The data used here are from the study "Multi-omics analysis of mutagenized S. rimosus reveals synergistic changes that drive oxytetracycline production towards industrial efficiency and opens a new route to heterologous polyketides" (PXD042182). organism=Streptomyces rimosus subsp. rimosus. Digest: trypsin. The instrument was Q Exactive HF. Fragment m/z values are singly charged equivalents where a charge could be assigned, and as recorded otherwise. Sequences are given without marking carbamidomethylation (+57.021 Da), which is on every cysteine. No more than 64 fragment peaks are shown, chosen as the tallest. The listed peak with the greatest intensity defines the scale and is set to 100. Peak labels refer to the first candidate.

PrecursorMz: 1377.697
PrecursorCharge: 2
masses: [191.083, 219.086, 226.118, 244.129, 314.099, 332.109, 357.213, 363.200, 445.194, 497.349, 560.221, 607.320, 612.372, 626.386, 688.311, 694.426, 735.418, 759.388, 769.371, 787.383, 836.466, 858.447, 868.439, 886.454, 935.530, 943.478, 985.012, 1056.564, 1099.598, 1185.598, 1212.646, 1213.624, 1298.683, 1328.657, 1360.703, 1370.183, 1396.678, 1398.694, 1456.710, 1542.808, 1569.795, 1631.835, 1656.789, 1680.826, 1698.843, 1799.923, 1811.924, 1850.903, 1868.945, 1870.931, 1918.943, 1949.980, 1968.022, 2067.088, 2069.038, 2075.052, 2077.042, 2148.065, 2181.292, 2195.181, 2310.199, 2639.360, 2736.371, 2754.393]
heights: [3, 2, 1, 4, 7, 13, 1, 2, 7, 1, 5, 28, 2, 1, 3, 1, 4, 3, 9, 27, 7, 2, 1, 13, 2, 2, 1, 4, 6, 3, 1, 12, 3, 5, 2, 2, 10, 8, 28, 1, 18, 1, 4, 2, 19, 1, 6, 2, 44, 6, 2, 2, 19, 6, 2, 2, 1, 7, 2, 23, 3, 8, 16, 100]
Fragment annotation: 2754.393 = prec; 1868.945 = y(17); 607.320 = y(5); 1456.710 = y(13); 787.383 = b(7); 2195.181 = y(20); 1968.022 = y(18); 1698.843 = y(15); 1569.795 = y(14); 886.454 = b(8); 332.109 = b(3); 1213.624 = y(10); 769.371 = b(7)-H2O; 2639.360 = y(24); 2148.065 = b(20); 836.466 = y(7); 445.194 = b(4); 314.099 = b(3)-H2O; 2067.088 = y(19); 1811.924 = y(16); 560.221 = b(5); 1328.657 = y(11); 244.129 = int DK; 735.418 = y(6); 1056.564 = b(10); 1656.789 = b(16); 2310.199 = y(21); 688.311 = b(6); 1298.683 = b(12); 1185.598 = b(11); 759.388 = a(7); 1949.980 = y(18)-H2O; 943.478 = b(9); 1680.826 = y(15)-H2O; 935.530 = y(8); 363.200 = y(3); 1918.943 = b(18); 357.213 = int IDK; 868.439 = b(8)-H2O
Suggested sequence: DSEIDKVVGLEIGADDYVTKPFSTR, 0.99
Mods: none; Calculated monoisotopic mass: 2753.3760 Da; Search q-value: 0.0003; Source protein: Sensory transduction protein RegX3 (regX1, A0ABY3Z1A2); Position in protein: 82-106; Species: Streptomyces rimosus; Observed mass: 2753.379 Da